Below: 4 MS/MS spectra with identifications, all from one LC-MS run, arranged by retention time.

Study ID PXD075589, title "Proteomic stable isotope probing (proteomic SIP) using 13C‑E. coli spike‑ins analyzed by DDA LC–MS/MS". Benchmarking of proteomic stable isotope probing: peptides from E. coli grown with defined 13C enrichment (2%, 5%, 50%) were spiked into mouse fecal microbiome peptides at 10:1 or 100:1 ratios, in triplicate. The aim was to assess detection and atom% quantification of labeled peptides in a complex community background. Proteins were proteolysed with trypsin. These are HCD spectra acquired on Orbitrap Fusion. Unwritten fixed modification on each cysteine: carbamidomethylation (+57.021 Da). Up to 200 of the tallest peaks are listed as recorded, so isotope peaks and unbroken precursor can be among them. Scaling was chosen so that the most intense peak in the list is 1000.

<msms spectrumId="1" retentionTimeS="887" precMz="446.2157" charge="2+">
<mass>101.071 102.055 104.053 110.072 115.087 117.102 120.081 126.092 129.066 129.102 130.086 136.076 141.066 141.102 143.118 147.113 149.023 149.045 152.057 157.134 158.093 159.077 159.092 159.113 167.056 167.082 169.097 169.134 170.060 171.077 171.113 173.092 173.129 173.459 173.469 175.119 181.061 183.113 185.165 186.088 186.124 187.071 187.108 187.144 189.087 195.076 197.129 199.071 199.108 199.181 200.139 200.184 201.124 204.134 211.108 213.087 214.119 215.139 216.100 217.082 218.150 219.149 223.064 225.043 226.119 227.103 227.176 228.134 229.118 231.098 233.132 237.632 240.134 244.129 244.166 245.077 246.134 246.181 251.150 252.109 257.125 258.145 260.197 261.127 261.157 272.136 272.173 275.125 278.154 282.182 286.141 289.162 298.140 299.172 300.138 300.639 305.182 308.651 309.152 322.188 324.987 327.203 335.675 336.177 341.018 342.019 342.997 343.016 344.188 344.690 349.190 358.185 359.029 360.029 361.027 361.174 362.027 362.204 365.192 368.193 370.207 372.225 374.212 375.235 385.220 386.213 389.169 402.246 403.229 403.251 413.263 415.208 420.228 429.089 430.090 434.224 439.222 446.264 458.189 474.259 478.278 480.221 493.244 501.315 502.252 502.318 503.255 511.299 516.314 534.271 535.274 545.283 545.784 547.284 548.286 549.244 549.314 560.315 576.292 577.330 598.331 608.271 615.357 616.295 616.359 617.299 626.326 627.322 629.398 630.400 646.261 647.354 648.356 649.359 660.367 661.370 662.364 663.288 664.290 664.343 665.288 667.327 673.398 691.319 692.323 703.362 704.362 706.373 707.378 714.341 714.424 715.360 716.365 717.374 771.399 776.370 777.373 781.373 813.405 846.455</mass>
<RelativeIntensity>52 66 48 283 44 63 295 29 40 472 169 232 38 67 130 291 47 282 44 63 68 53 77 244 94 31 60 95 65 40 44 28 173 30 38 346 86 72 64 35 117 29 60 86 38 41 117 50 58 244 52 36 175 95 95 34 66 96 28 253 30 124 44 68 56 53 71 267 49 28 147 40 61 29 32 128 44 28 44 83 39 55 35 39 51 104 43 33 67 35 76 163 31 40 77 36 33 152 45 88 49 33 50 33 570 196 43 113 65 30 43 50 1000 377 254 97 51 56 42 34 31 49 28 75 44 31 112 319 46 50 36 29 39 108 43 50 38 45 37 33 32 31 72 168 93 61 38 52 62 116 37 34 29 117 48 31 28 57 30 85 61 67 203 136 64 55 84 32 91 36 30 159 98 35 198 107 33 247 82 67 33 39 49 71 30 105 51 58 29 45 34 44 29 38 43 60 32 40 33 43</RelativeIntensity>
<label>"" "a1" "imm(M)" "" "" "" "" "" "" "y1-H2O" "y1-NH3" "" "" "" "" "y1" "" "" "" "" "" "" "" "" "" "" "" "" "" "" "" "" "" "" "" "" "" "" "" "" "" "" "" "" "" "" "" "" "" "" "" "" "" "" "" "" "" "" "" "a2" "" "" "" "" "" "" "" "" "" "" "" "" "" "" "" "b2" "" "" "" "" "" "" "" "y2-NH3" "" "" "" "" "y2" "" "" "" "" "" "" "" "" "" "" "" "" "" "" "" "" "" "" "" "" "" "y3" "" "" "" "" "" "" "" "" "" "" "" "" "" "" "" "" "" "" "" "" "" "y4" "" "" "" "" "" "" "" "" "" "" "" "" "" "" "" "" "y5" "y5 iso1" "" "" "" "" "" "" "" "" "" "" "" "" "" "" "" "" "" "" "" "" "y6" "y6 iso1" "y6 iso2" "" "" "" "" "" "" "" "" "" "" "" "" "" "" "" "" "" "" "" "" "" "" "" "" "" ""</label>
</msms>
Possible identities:
  EDINAAMK [90%]

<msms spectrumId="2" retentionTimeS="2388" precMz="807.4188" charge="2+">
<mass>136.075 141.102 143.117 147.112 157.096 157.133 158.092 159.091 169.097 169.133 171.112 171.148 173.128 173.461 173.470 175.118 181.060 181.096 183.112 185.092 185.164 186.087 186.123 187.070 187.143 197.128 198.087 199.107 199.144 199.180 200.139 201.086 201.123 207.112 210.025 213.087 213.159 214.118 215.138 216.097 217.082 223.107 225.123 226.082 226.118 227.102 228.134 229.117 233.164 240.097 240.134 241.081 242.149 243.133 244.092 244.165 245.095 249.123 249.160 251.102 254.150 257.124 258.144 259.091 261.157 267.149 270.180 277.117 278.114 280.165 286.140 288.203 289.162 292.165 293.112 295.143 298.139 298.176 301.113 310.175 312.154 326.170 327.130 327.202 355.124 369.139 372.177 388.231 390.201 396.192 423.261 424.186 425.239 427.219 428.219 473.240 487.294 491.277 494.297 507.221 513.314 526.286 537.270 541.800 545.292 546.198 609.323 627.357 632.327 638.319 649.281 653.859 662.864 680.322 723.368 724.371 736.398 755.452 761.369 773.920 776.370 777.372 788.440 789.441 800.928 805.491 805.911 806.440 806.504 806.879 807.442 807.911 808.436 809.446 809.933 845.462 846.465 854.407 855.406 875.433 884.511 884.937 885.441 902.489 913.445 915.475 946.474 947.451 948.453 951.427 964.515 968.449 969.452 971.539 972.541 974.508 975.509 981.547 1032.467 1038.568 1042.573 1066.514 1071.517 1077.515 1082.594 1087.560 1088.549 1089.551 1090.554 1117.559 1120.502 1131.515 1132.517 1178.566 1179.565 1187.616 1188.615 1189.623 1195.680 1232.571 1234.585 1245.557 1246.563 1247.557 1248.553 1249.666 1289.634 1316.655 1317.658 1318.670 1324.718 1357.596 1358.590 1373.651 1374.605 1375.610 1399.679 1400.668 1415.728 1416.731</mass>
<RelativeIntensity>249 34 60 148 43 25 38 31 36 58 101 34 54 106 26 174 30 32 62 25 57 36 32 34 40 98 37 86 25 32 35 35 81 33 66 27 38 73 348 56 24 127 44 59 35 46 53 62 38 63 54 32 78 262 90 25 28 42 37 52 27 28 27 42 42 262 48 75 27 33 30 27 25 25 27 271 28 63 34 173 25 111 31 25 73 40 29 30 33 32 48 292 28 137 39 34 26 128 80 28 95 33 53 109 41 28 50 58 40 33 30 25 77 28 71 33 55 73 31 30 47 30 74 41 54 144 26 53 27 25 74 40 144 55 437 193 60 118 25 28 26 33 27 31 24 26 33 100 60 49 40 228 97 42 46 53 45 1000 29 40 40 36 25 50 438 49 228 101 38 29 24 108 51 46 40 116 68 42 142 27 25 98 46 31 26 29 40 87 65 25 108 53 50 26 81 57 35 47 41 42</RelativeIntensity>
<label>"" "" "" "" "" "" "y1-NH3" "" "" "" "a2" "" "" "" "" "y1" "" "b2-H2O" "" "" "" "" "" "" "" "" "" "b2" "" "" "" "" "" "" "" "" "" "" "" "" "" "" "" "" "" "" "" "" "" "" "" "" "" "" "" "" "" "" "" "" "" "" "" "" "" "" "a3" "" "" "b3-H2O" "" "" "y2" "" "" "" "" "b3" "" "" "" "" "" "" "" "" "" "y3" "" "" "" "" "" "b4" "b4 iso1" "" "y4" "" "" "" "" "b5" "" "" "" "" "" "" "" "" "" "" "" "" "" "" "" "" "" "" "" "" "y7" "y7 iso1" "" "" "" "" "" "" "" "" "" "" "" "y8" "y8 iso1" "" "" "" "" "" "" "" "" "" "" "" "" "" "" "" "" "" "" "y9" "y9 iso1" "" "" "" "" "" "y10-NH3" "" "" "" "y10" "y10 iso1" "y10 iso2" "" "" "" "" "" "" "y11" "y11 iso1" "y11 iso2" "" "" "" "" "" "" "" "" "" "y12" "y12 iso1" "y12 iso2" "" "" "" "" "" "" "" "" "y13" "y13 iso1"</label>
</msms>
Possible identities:
  TPVEVNEGPGFVVNR [90%]

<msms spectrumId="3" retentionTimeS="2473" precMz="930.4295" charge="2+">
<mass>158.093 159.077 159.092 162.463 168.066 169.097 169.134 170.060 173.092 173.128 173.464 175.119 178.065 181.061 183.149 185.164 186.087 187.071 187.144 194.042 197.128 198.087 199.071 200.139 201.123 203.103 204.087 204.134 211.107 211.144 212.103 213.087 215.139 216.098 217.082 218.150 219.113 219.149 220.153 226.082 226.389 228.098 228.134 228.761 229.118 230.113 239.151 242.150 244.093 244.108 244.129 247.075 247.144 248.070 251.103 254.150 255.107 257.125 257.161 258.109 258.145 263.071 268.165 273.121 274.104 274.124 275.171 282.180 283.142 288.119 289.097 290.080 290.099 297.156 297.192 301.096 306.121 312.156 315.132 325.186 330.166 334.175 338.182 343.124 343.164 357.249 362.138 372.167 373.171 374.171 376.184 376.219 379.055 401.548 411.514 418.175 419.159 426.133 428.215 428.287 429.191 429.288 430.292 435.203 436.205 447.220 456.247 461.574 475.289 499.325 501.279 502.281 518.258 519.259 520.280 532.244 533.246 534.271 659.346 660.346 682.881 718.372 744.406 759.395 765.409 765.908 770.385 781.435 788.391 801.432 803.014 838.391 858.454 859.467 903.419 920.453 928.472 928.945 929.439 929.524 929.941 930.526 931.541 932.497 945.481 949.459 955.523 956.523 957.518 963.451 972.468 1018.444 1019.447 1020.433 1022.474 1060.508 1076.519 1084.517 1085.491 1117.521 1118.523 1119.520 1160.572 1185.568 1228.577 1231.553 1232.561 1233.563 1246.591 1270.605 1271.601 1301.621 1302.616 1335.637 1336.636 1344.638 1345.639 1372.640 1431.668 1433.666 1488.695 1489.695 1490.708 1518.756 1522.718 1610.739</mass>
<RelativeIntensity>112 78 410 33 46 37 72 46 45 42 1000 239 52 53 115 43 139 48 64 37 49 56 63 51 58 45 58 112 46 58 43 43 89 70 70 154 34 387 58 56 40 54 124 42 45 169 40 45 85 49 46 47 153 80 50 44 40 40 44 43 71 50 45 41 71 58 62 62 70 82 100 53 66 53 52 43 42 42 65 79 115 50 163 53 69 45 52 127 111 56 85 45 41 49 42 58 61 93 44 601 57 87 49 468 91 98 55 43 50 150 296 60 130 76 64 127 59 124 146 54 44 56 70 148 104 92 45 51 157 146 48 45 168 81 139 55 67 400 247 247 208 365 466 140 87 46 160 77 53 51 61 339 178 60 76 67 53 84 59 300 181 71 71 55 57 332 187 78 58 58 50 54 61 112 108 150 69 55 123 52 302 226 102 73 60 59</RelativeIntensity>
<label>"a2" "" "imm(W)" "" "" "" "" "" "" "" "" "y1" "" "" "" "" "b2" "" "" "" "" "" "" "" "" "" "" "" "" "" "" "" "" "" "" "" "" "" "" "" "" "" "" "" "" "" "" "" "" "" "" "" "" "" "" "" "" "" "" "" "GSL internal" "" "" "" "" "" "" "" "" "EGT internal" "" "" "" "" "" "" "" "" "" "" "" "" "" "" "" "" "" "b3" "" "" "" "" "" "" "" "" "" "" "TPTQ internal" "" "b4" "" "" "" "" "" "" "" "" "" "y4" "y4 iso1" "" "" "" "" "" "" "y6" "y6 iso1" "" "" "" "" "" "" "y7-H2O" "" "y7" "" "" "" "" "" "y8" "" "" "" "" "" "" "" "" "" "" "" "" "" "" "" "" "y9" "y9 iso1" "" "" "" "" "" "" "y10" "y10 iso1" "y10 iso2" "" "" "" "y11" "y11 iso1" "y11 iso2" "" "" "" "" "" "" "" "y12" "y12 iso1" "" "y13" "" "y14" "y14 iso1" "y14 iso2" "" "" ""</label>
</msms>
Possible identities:
  NAWGSLNVDDEGTPTQR [99%]

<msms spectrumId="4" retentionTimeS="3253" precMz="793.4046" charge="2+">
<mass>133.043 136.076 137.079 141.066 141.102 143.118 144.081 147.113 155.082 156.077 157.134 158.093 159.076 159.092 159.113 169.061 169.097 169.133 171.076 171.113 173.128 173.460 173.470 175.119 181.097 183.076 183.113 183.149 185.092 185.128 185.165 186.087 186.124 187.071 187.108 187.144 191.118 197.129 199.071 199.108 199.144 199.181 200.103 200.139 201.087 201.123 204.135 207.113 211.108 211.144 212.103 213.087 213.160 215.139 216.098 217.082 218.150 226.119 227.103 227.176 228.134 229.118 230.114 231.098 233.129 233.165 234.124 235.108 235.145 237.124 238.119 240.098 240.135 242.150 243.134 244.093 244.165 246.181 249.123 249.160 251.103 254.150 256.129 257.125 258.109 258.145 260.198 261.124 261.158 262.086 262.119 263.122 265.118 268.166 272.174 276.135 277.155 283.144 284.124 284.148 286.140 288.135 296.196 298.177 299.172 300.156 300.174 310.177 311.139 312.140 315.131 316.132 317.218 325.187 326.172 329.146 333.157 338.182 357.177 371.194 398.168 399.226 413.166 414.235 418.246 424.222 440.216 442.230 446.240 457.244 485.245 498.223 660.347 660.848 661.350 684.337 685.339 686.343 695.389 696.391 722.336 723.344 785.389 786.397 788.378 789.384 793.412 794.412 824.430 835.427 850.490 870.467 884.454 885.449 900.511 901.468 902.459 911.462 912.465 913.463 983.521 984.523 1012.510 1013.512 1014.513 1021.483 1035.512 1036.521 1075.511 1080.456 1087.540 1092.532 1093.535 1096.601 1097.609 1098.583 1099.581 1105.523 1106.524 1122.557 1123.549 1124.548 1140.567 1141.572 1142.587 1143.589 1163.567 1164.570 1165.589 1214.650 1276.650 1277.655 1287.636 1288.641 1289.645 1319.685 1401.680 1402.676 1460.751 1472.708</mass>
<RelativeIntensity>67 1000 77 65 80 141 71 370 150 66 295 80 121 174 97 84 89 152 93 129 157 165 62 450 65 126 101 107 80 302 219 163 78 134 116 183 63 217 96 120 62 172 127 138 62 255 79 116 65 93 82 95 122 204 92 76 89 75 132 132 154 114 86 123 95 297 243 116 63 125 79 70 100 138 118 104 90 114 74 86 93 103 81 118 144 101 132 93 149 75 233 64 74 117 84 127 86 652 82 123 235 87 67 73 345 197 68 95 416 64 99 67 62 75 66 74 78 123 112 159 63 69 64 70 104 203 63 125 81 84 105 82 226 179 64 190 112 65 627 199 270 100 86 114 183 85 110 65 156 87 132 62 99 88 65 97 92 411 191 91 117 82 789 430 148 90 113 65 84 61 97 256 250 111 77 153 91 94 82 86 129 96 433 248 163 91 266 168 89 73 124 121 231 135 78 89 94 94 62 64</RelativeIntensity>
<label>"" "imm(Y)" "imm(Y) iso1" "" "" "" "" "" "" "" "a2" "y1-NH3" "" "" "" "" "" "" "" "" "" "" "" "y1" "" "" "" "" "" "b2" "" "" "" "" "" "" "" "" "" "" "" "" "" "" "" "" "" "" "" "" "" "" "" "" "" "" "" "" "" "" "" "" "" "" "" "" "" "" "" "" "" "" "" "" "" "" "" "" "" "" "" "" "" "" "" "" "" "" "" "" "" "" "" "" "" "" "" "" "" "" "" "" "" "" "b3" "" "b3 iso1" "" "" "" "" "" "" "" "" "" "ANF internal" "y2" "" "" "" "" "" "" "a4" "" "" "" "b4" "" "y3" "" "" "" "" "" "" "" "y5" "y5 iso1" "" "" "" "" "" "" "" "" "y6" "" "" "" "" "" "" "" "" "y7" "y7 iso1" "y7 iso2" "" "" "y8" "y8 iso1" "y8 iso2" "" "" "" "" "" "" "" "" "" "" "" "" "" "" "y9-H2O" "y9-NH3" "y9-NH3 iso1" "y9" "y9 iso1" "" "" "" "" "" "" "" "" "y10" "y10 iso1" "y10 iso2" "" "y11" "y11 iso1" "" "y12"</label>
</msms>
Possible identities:
  IANFQTSEPLFYR [99%]
Likely interfering peptide: FYLAGNQEQEFLK (2+, m/z 793.90): 147.113 y1 | 260.198 y2 | 311.139 b2 | 424.222 b3 | 793.412 y6 | 1035.512 y8 | 1092.532 y9 | 1163.567 y10 | 1276.650 y11